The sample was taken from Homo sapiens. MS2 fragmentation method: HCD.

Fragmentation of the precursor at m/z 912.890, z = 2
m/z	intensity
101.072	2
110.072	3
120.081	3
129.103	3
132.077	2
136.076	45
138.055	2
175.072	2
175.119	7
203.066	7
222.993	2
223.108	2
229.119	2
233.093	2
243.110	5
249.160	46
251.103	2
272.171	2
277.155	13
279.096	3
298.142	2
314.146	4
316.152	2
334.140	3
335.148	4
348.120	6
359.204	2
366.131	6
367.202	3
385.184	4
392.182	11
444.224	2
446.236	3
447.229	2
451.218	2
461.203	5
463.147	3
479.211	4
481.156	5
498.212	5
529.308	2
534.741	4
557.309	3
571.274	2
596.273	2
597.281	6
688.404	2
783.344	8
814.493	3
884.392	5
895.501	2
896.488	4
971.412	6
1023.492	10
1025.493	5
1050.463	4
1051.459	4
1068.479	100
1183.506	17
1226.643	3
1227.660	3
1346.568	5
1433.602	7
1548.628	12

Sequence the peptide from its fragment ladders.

For the precursor at m/z 912.890 in charge state 2+, the neutral mass is 1823.765 Da.

Here is the y series, read from the C-terminus and starting from water plus a proton (19.018):
y1 175.119: +156.101 = R
y2 335.148: +160.029 = C(+57.02)
y3 498.212: +163.064 = Y
y4 597.281: +99.069 = V
y 783.344: +186.063 = a gap that fits W, or A + D, or E + G (order open)
y 884.392: +101.048 = T
y 1068.479: +184.087 = a gap that fits P + S (order open)
y 1183.506: +115.027 = D
y 1346.568: +163.062 = Y
y 1433.602: +87.034 = S
y 1548.628: +115.026 = D
MH+ minus the last y ion: 276.14 = a gap that fits L/I + Y (order open)

For the b series, read from the N-terminus and start from a proton (1.007):
b2 277.155: +276.148 = a gap that fits L/I + Y (order open)
b3 392.182: +115.027 = D
b4 479.211: +87.029 = S

Sequence with mass gaps: (276.148 Da)DSYD(184.087 Da)T(186.063 Da)VYC(cam)R.

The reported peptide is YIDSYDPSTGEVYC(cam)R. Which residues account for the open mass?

YI weighs 276.147, for the gap of 276.148.
PS weighs 184.085, for the gap of 184.087.
GE weighs 186.064, for the gap of 186.063.
Peptide mass: 1823.767 Da (calculated).

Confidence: almost certain, 99%
Peak labels: 175.12 [y1], 335.15 [y2], 498.21 [y3], 597.28 [y4], 783.34 [y6], 884.39 [y7], 1068.48 [y9], 534.74 [y9 2+], 1183.51 [y10], 1346.57 [y11], 1433.60 [y12], 1548.63 [y13], 277.16 [b2], 392.18 [b3], 479.21 [b4], 1050.46 [y9-H2O], 1051.46 [y9-NH3], 461.20 [b4-H2O], 249.16 [a2], 451.22 [a4], 175.07 [internal DS-CO], 203.07 [internal DS], 223.11 [internal SY-CO], 229.12 [internal ID], 233.09 [internal SY-H2O], 251.10 [internal SY], 279.10 [internal YD], 298.14 [internal IDS-H2O], 316.15 [internal IDS], 348.12 [internal DSY-H2O], 366.13 [internal DSY], 481.16 [internal DSYD], 571.27 [internal PSTGEV], 136.08 [imm. Y]